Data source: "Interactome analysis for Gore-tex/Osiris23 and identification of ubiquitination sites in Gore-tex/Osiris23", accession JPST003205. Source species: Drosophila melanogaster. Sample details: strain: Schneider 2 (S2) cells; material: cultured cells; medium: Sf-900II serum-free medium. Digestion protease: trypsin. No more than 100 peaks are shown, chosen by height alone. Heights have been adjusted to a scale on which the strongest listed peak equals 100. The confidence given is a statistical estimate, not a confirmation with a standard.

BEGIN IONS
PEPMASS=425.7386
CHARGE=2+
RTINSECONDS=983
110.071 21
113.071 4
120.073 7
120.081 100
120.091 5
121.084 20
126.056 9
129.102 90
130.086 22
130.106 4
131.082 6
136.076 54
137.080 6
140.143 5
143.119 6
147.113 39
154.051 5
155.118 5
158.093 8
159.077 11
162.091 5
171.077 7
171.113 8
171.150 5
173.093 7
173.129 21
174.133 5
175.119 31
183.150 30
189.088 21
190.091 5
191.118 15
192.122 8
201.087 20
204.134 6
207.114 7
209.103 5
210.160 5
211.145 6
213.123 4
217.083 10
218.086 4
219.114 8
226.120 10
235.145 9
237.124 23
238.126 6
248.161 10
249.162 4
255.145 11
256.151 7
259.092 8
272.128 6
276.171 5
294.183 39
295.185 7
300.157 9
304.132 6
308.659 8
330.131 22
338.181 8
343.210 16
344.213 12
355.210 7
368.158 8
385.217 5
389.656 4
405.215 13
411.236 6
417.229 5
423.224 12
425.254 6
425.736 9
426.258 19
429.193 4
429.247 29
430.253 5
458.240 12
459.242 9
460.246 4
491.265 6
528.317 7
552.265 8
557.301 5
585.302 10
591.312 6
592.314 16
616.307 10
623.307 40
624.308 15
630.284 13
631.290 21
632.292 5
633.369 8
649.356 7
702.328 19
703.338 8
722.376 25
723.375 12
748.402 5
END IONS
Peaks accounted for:
mz,ion
147.113,y1 +K
294.183,y2 +F
423.224,y3 +E
552.265,y4 +E
623.307,y5 +A
722.376,y6 +V
557.301,b5
129.102,y1-H2O
130.086,y1-NH3
276.171,y2-H2O
405.215,y3-H2O
210.160,b2-H2O
211.145,b2-NH3
417.229,precursor-NH3(2+)
425.736,precursor(2+)
300.157,VAE internal
330.131,AEE internal
120.081,imm(F)
121.084,imm(F) M+1
130.106,y1-H2O M+1
295.185,y2 M+1
624.308,y5 M+1
723.375,y6 M+1
Best match: KVAEEFK, 0.99
PTMs: none
Elemental formula: C39H63N9O12
Precursor error: +3.6 ppm
Share of listed intensity explained: 39%
Bonds covered: 6 of 6
From protein: V-type proton ATPase subunit C (Vha44, Q9V7N5)
Residues: 681-687
Taxon: Drosophila melanogaster
Order not fixed by the main ion series: none